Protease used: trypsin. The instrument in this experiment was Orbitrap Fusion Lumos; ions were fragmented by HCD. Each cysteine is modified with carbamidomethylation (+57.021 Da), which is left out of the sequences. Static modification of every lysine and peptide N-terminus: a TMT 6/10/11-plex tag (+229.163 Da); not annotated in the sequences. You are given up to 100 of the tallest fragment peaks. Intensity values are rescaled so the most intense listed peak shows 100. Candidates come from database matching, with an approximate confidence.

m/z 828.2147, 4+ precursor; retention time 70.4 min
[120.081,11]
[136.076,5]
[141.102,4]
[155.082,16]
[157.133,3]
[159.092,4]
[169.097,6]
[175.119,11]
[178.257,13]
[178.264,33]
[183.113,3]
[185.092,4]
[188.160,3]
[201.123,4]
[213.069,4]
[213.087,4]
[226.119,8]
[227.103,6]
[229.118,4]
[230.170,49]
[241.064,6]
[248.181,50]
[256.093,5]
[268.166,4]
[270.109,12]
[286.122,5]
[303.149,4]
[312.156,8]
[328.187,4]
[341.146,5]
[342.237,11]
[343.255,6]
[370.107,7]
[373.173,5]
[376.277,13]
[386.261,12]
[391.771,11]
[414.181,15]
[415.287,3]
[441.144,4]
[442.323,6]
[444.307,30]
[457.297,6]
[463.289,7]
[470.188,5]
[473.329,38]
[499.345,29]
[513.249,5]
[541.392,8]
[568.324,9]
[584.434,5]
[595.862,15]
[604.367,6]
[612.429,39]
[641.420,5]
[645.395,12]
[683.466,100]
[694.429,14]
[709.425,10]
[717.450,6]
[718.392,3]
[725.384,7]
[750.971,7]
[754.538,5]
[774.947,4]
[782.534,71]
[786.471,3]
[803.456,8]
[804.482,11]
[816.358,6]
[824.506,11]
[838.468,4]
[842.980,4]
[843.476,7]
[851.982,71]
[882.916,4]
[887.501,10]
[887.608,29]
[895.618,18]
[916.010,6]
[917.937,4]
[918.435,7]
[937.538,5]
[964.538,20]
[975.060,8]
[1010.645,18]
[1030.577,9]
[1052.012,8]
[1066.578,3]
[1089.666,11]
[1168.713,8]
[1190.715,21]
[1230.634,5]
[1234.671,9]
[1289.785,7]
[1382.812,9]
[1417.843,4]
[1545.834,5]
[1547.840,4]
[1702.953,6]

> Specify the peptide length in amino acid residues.
Length: 27 residues.

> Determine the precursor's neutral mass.
By the relation M = (m/z − 1.00728) × 4, M is 3308.830 Da.

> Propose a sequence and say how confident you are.
GVLIAVLDTGVDPGAPGMQVTSDGKPK (probable, 90%)

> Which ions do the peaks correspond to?
int. AP-CO (141.102), int. PG (155.082), int. AP (169.097), int. VT-H2O (183.113), int. DP-CO (185.092), int. VT (201.123), int. DP (213.087), int. PGA (226.119), int. LD (229.118), intact tag (230.170), int. DPG (270.109), int. PGM (286.122), int. VDP (312.156), int. VLD (328.187), int. DPGA (341.146), int. DTGV (373.173), y1 (376.277), b2 (386.261), int. PGMQ (414.181), int. GK (415.287), y4^2 (444.307), y2 (473.329), b3 (499.345), int. PGMQV (513.249), y12^3 (568.324), a4 (584.434), y7^2 (595.862), b4 (612.429), y8^2 (645.395), b5 (683.466), y9^2 (709.425), a6 (754.538), y10^2 (774.947), b6 (782.534), y11^2 (803.456), y12-H2O^2 (842.980), y12-NH3^2 (843.476), y12^2 (851.982), y13^2 (887.501), y4 (887.608), b7 (895.618), y14^2 (916.010), y15^2 (964.538), b8 (1010.645), y6 (1089.666), b10 (1168.713), y7 (1190.715), y8 (1289.785), b12 (1382.812), y9 (1417.843), y12 (1702.953)

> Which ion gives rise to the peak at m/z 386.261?
Peak m/z 386.261 -> b2: the first 2 residues (GV), charge 1+.

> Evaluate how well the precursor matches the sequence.
Theoretical m/z 828.2228; mass error -9.8 ppm.

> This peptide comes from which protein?
Tripeptidyl-peptidase 2 (Tpp2, A0A8C2M662), residues 37 to 63.

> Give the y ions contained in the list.
y1, y2, y4, y6, y7, y8, y9, y10, y11, y12, y13, y14 and y15.